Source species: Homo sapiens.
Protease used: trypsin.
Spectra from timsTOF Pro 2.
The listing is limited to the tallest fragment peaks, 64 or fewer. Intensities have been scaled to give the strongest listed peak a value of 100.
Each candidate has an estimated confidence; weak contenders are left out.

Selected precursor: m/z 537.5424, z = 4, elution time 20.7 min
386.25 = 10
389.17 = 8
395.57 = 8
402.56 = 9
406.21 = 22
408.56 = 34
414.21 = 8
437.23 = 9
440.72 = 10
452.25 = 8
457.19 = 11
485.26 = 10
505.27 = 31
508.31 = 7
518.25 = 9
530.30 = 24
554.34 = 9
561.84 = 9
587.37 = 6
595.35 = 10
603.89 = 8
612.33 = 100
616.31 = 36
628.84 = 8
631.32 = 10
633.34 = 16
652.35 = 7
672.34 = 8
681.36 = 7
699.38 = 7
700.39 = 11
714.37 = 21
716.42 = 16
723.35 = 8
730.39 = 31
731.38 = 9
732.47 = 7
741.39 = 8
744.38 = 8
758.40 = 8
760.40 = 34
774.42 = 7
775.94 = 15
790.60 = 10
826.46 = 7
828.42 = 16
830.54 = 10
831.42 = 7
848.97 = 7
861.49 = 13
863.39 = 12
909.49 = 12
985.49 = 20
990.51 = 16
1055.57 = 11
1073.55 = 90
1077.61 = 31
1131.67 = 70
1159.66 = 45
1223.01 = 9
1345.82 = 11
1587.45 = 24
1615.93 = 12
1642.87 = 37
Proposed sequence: TKRPAPARPTM[Oxidation]PPPQVSGSR
Probability: 90%
Monoisotopic mass: 2146.1429 Da
Matched intensity: 36%
Source protein: SH3 domain-binding protein 1 (SH3BP1, Q9Y3L3)
Residues: 565-584
Taxon: Homo sapiens
Observed mass: 2146.140 Da
Matched peaks:
406.21  y4
505.27  y5
633.34  y6
730.39  y7
414.21  y8^2+
386.25  b3
554.34  b5
612.33  b11^2+
408.56  b11^3+
1642.87  b15
389.17  y4-NH3
616.31  y6-NH3
861.49  b8-NH3
530.30  b10-NH3^2+
652.35  b12-NH3^2+
700.39  b13-H2O^2+